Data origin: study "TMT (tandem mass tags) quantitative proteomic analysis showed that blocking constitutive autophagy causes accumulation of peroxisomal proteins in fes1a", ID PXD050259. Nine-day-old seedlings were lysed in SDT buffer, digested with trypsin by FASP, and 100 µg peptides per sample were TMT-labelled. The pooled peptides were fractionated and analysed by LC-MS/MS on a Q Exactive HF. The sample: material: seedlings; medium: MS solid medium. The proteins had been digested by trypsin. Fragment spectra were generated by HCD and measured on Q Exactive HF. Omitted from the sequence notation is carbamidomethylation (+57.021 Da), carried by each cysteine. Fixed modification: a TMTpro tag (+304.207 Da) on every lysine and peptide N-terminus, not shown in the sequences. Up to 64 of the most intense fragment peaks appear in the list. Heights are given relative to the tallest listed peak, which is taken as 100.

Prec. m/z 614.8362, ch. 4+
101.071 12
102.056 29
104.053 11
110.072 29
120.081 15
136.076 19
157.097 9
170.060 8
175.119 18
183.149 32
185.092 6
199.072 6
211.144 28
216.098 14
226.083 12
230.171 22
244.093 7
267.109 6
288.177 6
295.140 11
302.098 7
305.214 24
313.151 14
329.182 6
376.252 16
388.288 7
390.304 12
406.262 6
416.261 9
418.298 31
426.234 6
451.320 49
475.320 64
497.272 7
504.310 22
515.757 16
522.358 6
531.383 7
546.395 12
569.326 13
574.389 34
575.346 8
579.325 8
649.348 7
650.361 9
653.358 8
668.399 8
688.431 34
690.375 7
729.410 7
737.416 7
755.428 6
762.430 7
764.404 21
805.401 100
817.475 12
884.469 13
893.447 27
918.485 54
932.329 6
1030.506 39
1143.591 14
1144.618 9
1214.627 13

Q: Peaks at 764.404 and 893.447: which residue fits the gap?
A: A gap of 129.043 fits glutamate (E), residue mass 129.043.

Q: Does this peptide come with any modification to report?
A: No, nothing to report.

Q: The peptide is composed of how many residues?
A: The peptide has 20 residues.

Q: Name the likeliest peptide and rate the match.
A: IGVNEPSQLAIHENAYGLAR
How sure: almost certain, 99%

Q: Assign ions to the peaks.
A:
imm. Q 101.071
imm. E 102.056
imm. H 110.072
imm. Y 136.076
y1 175.119
internal PSQ-H2O 295.140
tag ion 305.214
internal PSQ 313.151
internal SQL 329.182
a1 390.304
y4 416.261
b1 418.298
internal PSQL 426.234
b2 475.320
internal PSQLA 497.272
y9²⁺ 515.757
a3 546.395
b3 574.389
y5 579.325
y6 650.361
b4 688.431
y7 764.404
b5 817.475
y8 893.447
y9 1030.506
y10 1143.591
y11 1214.627

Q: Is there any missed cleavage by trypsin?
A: It has none.

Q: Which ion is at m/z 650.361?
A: The ion at m/z 650.361 is y6, corresponding to the last 6 residues (AYGLAR), charge 1+.

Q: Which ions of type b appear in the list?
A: b1, b2, b3, b4 and b5.